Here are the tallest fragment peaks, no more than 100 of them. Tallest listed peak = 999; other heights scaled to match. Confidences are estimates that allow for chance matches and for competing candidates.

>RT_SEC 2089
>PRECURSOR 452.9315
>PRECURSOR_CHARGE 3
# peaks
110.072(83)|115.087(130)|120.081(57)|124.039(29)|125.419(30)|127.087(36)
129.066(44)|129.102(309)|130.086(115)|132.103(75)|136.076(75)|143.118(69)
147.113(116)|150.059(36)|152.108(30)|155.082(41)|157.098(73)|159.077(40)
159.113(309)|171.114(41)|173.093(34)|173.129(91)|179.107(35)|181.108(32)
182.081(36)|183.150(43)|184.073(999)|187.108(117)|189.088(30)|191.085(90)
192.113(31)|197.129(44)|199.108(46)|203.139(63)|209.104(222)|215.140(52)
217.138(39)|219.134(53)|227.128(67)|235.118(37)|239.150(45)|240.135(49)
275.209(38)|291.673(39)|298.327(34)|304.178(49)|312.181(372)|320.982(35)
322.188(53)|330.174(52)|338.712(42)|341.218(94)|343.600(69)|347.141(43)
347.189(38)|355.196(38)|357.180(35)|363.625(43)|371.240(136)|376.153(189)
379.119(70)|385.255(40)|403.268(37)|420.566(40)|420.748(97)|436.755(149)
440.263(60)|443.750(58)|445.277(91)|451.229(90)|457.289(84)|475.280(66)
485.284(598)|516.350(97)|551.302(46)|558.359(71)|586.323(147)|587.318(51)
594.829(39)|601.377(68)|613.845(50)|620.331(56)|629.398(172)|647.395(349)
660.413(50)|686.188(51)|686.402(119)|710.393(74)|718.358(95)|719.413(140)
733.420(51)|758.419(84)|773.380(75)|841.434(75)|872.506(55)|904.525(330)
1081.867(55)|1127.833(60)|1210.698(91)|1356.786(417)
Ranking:
1. RTLNPQMLQKK	confident
Chemical formula: C58H105N19O16S | Theoretical neutral mass: 1355.7707 Da | Error: +1.4 ppm | Explained intensity: 29% | Protein match: Protein SDA1 homolog (SDAD1, Q9NVU7) | Residues: 440-450 | Protein's organism: Homo sapiens | Measured neutral mass: 1355.773 Da
Fragment matches:
- 147.113: y1
- 275.209: y2
- 403.268: y3
- 516.350: y4
- 647.395: y5
- 872.506: y7
- 436.755: y7(2+)
- 371.240: b3
- 485.284: b4
- 291.673: b5(2+)
- 710.393: b6
- 841.434: b7
- 129.102: y1-H2O
- 130.086: y1-NH3
- 385.255: y3-H2O
- 758.419: y6-NH3
- 347.189: b6-NH3(2+)
- 457.289: a4
- 1356.786: precursor

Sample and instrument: The sample was taken from Homo sapiens. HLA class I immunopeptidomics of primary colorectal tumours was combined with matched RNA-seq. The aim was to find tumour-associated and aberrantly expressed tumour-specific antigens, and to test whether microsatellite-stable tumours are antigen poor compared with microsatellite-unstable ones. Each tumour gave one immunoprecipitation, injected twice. Experimental condition: material: primary tumor tissue (colon); clinical group: colorectal adenocarcinoma; extract: HLA class I peptides (W6/32 immunoprecipitation). Proteolytic digestion was not part of the sample preparation. MS instrument: Orbitrap Ascend.